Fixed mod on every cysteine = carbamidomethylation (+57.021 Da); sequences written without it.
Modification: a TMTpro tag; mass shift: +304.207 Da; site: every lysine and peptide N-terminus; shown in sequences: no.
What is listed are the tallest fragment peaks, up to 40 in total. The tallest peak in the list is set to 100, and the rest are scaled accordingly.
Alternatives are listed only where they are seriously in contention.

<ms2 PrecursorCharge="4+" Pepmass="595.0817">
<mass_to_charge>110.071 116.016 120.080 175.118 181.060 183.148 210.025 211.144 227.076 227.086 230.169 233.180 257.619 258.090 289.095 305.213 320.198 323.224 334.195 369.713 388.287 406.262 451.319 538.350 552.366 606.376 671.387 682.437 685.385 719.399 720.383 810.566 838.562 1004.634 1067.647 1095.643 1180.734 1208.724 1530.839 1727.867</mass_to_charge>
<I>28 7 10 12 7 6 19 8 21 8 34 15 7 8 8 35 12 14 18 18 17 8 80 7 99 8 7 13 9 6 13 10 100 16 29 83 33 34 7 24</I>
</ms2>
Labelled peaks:
  451.319 y1
  552.366 y2
  406.262 b1
  838.562 b2
  1095.643 b4
  1208.724 b5
  810.566 a2
  1067.647 a4
  1180.734 a5
  258.090 internal PC
  289.095 internal CQ
  305.213 whole tag
Likeliest peptide: TKPCLCQDDVTK
P(correct): 99%
Modifications: only the fixed ones | Intensity explained: 59% | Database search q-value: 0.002 | Measured neutral mass: 2376.298 Da

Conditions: Protein cleavage by trypsin. The mass spectrometer used for acquisition was Orbitrap Exploris 480. The software merged each recognised isotope cluster into one peak at charge 1.